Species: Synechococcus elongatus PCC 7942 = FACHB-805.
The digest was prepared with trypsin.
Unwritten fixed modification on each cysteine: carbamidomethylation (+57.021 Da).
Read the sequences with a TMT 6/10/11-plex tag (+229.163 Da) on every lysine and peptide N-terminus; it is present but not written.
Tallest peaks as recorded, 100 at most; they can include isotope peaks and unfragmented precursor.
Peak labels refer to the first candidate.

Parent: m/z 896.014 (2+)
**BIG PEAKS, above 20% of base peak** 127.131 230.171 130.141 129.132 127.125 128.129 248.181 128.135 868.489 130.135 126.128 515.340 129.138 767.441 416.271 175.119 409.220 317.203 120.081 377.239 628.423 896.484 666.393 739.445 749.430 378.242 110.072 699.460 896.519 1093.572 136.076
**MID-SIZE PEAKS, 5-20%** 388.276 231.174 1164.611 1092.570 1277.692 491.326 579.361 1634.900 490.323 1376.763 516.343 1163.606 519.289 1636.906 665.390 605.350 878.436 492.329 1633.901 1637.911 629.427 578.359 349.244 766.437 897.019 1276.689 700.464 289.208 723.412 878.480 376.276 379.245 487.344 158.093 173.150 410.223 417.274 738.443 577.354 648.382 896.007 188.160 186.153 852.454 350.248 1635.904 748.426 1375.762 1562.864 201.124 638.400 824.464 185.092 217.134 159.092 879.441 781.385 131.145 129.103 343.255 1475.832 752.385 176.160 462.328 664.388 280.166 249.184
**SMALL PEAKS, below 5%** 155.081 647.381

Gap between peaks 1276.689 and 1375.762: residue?
Spacing 99.073 -> valine (V), residue mass 99.068.

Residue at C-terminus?
Arginine (R).

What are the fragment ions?
y1 +R 175.119, y3 +FS 409.220, y10 1092.570, y11 +A 1163.606, y12 +I 1276.689, y13 +V 1375.762, b1 +S 317.203, b2 +V 416.271, b3 +V 515.340, b4 +I 628.423, b5 +A 699.460, y1-NH3 158.093, a1 289.208, a2 388.276, a3 487.344, imm. F 120.081, cleaved tag 230.171, reporter ion 126.128, reporter ion 127.125, reporter ion 127.131, reporter ion 128.129, reporter ion 128.135, reporter ion 129.132, reporter ion 129.138, reporter ion 130.135, reporter ion 130.141, reporter ion 131.145, cleaved tag isotope 231.174, y3 isotope 410.223, b2 isotope 417.274, b3 isotope 516.343, b4 isotope 629.427, b5 isotope 700.464, y10 isotope 1093.572, y11 isotope 1164.611, y12 isotope 1277.692

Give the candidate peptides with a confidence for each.
SVVIAPSILSADFSR (near certain, 99%)

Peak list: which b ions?
b1, b2, b3, b4 and b5.

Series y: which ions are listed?
y1, y3, y10, y11, y12 and y13.

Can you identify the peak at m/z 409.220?
At m/z 409.220: y3, corresponding to the last 3 residues (FSR), charge 1+.